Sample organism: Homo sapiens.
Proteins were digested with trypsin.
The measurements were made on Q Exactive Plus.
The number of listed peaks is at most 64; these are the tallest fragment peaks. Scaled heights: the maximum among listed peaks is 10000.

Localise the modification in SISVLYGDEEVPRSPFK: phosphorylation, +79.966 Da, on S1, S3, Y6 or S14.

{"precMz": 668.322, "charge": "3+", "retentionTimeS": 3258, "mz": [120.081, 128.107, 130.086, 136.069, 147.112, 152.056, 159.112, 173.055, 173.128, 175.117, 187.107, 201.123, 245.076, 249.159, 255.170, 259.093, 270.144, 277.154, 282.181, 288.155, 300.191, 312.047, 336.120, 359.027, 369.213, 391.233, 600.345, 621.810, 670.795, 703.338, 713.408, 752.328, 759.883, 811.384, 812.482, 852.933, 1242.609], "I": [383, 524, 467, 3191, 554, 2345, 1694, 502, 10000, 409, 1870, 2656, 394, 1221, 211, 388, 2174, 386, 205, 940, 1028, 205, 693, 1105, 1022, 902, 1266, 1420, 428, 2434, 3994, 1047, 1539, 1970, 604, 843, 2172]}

S14 is the site: SISVLYGDEEVPRS(ph)PFK. Modification at S14 explains y11^2 at 670.795 and y6 at 811.384; modification at Y6 does not. Judged by b3 at 288.155, y12^2 at 752.328 and y6 at 811.384, the fit is to S14 and not to S3. b2 at 201.123, y12^2 at 752.328 and y6 at 811.384 can be explained by S14 but not by S1.

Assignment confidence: very high, 99%
Peak annotations:
147.11	y1 +K
391.23	y3 +PF
811.38	y6 +PRS(ph)
670.80	y11^2
752.33	y12^2 +Y
201.12	b2 +SI
288.16	b3 +S
130.09	y1-NH3
277.15	y2-NH3
713.41	y6-H3PO4
812.48	y7-H3PO4
1242.61	y11-H3PO4
621.81	y11-H3PO4^2
703.34	y12-H3PO4^2
759.88	y13-H3PO4^2
852.93	y15-H3PO4^2
270.14	b3-H2O
369.21	b4-H2O
173.13	a2
159.11	internal SV-CO
173.06	internal GD
187.11	internal SV
245.08	internal DE
259.09	internal EE
282.18	internal ISV-H2O
300.19	internal ISV
336.12	internal YGD
120.08	imm(F)